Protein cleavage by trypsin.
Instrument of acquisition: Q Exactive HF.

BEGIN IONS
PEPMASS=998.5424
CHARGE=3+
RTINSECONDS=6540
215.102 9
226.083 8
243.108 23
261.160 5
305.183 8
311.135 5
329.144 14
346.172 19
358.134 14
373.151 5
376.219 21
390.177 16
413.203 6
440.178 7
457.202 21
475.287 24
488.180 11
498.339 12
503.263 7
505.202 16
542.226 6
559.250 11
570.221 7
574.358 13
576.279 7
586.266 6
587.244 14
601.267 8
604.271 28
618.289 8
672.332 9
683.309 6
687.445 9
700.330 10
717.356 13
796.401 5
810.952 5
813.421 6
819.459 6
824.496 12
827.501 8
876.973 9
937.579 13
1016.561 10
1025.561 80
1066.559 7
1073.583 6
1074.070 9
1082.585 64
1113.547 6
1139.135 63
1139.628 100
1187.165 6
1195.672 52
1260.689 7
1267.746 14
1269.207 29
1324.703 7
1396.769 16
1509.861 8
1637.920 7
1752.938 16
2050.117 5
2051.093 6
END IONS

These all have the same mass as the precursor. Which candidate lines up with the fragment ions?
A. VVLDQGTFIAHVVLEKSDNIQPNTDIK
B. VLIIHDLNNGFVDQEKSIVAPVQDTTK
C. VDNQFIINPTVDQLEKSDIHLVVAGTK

VDNQFIINPTVDQLEKSDIHLVVAGTK (C). b and y ions that find a matching peak: 0 for A, 0 for B and 26 for C.

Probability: 0.90
What each peak is:
  215.102 b2
  243.108 int. NQ
  261.160 int. FI
  305.183 y3
  311.135 b3-H2O
  329.144 b3
  358.134 int. DNQ
  376.219 y4
  390.177 int. NQF
  413.203 int. PTVD
  440.178 b4-NH3
  457.202 b4
  475.287 y5
  503.263 int. NQFI
  505.202 int. DNQF
  574.358 y6
  576.279 a5
  586.266 b5-H2O
  587.244 b5-NH3
  604.271 b5
  687.445 y7
  700.330 b6-NH3
  717.356 b6
  810.952 y15-NH3^2+
  813.421 b7-NH3
  819.459 y15^2+
  824.496 y8
  876.973 y16^2+
  937.579 y9
  1016.561 y19-H2O^2+
  1025.561 y19^2+
  1073.583 y20-H2O^2+
  1074.070 y20-NH3^2+
  1082.585 y20^2+
  1139.135 y21^2+
  1139.628 y11
  1187.165 y22-NH3^2+
  1195.672 y22^2+
  1260.689 y23-NH3^2+
  1267.746 y12
  1269.207 y23^2+
  1324.703 y24-NH3^2+
  1396.769 y13
  1509.861 y14
  1637.920 y15
  1752.938 y16
  2050.117 y19